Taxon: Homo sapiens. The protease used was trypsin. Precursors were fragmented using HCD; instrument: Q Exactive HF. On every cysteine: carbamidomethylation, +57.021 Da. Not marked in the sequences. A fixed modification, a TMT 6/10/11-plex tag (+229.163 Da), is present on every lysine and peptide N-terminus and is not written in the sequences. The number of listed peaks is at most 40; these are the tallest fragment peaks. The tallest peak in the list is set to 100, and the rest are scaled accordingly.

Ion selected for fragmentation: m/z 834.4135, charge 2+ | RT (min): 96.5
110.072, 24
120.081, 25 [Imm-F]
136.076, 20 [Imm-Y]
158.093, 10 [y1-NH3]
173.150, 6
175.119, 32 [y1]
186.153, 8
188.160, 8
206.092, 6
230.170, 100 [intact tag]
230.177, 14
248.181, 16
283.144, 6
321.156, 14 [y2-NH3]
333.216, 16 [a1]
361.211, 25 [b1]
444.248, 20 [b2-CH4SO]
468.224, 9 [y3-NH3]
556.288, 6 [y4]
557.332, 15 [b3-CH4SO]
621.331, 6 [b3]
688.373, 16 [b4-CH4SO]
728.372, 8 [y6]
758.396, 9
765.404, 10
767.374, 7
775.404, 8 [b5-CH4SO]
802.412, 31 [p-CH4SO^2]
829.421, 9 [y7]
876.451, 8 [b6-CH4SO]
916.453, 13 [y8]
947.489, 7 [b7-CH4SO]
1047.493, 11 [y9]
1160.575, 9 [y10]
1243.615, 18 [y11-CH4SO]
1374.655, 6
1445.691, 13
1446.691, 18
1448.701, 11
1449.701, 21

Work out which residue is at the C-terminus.
Arginine (R)

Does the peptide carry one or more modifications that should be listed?
Yes (oxidation on M2).

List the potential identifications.
MM[Oxidation]LMSTATAFYR
Conf.: fairly confident, 95%

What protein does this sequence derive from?
Microsomal glutathione S-transferase 1 (MGST1, P10620), residues 27 to 38.